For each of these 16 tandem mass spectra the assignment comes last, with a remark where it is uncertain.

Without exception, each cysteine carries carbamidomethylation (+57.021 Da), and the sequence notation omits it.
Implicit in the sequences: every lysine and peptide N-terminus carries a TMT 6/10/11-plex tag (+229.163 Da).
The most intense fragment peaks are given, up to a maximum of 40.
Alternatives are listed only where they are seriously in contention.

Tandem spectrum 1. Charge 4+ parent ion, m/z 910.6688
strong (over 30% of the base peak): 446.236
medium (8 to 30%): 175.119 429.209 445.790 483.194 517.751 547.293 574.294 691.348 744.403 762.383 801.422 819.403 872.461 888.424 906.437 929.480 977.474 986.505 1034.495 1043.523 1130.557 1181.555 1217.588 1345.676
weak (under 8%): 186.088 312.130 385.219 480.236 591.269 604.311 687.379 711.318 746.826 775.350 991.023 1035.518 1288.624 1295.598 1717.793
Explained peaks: nothing assigned
Best candidate: no peptide assigned
Observed mass: 3638.646 Da

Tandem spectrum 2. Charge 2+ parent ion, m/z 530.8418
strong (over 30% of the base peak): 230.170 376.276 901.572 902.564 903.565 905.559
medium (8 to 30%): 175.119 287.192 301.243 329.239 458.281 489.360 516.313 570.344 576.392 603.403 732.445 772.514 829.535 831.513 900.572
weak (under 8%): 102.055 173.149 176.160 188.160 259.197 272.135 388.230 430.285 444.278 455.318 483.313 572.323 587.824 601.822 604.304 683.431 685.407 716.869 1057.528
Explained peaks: nothing assigned
Best candidate: not identified
Observed mass: 1059.669 Da

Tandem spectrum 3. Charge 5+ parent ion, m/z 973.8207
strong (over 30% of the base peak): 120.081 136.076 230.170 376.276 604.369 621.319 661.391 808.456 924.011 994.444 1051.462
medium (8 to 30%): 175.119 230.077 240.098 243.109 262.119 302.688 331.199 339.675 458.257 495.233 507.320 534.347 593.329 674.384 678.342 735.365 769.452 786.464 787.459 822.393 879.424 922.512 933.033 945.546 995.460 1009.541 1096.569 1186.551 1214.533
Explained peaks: nothing assigned
Best candidate: no peptide assigned
Observed mass: 4864.067 Da

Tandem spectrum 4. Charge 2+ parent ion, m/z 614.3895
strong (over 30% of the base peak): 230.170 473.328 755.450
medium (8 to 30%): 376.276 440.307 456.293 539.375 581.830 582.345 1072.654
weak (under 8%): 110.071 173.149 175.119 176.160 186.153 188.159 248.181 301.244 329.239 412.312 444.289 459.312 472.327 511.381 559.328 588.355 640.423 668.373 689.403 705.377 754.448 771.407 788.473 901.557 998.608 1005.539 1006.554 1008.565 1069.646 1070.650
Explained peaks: y1 at 376.28; y2 at 473.33; y3 at 588.36; y4 at 689.40; y5 at 788.47; y6 at 901.56; b2 at 440.31; b3 at 539.38; b4 at 640.42; b5 at 755.45; a2 at 412.31; a3 at 511.38; tag ion at 230.17
Best candidate: PLVTDPK
Match probability: 0.90
Other contenders: none found
Calculated monoisotopic mass: 1226.7640 Da
Share of listed intensity explained: 66%
Backbone bonds with an ion: 6 of 6
Observed mass: 1226.764 Da

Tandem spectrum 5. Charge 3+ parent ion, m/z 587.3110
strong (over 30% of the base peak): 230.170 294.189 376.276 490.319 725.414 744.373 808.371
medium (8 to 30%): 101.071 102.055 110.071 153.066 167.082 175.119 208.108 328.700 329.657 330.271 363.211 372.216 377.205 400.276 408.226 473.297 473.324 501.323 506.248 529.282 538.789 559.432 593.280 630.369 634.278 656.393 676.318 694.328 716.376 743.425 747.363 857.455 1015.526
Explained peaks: nothing assigned
Best candidate: unknown
Observed mass: 1758.911 Da

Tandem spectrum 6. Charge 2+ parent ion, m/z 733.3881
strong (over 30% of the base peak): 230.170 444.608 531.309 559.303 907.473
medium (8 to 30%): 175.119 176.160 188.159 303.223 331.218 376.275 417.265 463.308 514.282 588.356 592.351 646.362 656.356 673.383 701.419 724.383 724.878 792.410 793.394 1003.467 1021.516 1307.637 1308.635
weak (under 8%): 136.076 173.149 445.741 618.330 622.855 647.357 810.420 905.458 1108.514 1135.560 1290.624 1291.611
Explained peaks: y1 at 376.28; y2 at 463.31; y7 at 1135.56; b1 at 331.22; b6 at 1003.47; a1 at 303.22; parent-H2O++ at 724.38; parent-NH3++ at 724.88; tag ion at 230.17
Best candidate: TQEWDNSK
Match probability: 0.30
Other contenders: another sequence or form 0.70
Observed mass: 1464.762 Da

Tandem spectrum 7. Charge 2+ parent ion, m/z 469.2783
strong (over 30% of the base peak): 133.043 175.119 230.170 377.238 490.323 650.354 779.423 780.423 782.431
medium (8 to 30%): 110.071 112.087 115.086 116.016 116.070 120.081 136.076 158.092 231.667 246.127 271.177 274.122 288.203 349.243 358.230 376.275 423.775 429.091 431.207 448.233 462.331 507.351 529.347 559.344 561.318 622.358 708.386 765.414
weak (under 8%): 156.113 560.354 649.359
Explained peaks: nothing assigned
Best candidate: not identified
Observed mass: 936.542 Da

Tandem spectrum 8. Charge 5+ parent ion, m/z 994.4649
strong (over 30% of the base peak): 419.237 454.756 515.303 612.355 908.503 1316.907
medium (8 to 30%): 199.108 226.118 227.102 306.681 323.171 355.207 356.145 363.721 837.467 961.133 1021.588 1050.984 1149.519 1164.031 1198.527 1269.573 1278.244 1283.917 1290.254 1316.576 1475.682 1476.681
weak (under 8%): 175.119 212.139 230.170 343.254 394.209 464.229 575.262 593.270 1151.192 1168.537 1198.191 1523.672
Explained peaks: nothing assigned
Best candidate: unassigned
Observed mass: 4967.288 Da

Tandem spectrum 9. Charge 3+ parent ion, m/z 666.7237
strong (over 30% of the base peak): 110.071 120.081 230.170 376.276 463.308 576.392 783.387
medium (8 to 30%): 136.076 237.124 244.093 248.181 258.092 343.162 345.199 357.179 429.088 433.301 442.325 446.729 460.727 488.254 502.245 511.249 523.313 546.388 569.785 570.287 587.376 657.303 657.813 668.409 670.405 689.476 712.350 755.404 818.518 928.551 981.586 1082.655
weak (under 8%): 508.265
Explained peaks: nothing assigned
Best candidate: no reliable match
Observed mass: 1997.149 Da

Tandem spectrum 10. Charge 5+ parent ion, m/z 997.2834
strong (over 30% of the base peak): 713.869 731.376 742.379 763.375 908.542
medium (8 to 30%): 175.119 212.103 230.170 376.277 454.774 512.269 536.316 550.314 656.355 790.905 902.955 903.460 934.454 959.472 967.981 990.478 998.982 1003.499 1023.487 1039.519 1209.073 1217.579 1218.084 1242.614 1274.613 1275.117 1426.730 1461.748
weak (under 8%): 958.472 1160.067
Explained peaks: nothing assigned
Best candidate: unidentified
Observed mass: 4981.381 Da

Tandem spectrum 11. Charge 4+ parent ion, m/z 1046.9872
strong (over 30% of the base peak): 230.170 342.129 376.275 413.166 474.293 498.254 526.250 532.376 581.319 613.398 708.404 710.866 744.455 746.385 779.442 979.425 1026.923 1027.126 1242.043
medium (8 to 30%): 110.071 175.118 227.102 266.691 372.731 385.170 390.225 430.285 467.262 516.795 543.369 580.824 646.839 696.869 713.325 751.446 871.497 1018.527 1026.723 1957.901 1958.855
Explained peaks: nothing assigned
Best candidate: unassigned
Observed mass: 4183.920 Da

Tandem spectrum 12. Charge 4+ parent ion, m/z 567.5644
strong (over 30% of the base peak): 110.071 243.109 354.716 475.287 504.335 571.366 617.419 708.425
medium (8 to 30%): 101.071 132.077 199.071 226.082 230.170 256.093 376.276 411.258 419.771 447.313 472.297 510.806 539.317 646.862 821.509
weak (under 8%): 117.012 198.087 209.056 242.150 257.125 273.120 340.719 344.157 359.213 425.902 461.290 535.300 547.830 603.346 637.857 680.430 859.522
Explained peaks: nothing assigned
Best candidate: unidentified
Observed mass: 2266.228 Da

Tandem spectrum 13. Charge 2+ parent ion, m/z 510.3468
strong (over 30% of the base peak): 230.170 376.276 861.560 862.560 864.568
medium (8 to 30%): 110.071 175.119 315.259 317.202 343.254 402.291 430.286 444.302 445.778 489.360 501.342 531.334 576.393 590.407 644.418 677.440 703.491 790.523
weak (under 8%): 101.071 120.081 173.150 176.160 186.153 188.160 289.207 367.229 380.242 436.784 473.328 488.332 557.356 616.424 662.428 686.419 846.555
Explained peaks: nothing assigned
Best candidate: unknown
Observed mass: 1018.679 Da

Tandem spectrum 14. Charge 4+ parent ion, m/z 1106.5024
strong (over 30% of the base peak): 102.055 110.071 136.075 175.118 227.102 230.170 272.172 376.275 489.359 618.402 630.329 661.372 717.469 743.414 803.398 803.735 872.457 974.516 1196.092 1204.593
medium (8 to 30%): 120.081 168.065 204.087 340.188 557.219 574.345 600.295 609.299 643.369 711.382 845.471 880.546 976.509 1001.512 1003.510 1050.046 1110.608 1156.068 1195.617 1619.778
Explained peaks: nothing assigned
Best candidate: not identified
Observed mass: 4421.980 Da

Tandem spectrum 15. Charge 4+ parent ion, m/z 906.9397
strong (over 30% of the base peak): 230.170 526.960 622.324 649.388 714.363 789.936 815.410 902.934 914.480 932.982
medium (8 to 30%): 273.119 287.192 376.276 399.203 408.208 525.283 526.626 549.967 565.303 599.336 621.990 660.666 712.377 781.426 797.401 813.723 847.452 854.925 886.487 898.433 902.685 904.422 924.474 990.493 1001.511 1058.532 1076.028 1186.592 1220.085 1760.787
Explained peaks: nothing assigned
Best candidate: no confident match
Observed mass: 3623.730 Da

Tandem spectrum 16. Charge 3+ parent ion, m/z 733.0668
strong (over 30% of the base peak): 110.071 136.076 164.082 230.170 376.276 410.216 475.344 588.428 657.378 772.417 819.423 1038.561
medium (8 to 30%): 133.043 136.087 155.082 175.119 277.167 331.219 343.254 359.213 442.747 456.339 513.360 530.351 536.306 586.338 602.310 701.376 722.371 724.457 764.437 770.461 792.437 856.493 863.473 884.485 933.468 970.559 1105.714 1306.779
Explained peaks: y1 at 175.12; y6 at 792.44; y7 at 863.47; b1 at 359.21; b3 at 586.34; b4 at 657.38; b5 at 770.46; a1 at 331.22; immonium H at 110.07; immonium Y at 136.08; tag ion at 230.17
Best candidate: EVQALAELNHANIVQYR
Match probability: 0.80
Other contenders: another sequence or form 0.20
Observed mass: 2196.179 Da

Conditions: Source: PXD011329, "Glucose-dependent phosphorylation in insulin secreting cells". Sample source (organism): Rattus norvegicus. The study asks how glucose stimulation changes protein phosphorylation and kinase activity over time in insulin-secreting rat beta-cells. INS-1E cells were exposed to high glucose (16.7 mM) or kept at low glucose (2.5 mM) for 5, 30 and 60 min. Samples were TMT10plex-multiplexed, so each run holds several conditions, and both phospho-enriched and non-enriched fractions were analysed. The enzyme used for digestion was trypsin. Data were collected on LTQ Orbitrap Elite.